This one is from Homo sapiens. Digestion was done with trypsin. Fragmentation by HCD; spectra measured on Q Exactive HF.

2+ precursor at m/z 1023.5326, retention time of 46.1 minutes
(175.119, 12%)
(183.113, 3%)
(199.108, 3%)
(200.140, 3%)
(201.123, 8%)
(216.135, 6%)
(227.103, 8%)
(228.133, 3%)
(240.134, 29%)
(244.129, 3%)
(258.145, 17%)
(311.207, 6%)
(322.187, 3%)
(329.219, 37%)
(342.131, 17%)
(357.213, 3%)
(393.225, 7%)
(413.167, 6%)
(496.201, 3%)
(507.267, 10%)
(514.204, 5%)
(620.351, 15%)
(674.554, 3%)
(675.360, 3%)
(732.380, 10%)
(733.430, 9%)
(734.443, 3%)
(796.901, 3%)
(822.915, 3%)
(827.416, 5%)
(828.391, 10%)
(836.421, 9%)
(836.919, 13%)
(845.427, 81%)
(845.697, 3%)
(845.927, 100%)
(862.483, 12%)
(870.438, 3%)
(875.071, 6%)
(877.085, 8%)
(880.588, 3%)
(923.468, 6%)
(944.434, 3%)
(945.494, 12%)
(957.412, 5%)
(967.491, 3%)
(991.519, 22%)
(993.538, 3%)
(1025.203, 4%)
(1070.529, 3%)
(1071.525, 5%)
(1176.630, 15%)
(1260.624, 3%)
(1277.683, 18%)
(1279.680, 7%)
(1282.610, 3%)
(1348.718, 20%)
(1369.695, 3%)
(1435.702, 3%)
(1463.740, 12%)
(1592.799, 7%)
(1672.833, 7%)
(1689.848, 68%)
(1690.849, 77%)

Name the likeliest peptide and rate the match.
LSGVPEDATK[Carbamidomethyl]EEILNAFR
Probability correct: 90%
Other possibilities: none

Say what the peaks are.
845.927 → y14²⁺ 13C
845.427 → y14²⁺
1690.849 → y14 13C
1689.848 → y14
329.219 → a4
240.134 → b3-H2O
991.519 → y8
1348.718 → y11
1277.683 → y10
258.145 → b3
342.131 → PED internal
620.351 → y5
1176.630 → y9
836.919 → y14-NH3²⁺
175.119 → y1
862.483 → y7
1463.740 → y12
507.267 → y4
732.380 → y12²⁺
836.421 → y14-H2O²⁺
733.430 → y6
201.123 → b2
227.103 → PE internal
393.225 → y3
1592.799 → y13
1672.833 → y14-NH3
923.468 → y16²⁺
413.167 → PEDA internal
827.416 → b15²⁺
183.113 → b2-H2O
199.108 → PE-CO internal
357.213 → b4
796.901 → y13²⁺
200.140 → LN-CO internal
228.133 → LN internal
244.129 → SGV internal
322.187 → y2

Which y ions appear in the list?
y1, y2, y3, y4, y5, y6, y7, y8, y9, y10, y11, y12, y13, y14 and y16.

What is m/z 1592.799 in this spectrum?
For m/z 1592.799, the assignment is y13: the last 13 residues (EDATKEEILNAFR), charge 1+.

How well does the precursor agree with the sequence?
The mass error is +3.8 ppm, as the calculated m/z is 1023.5287.

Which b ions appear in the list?
b2, b3, b4 and b15.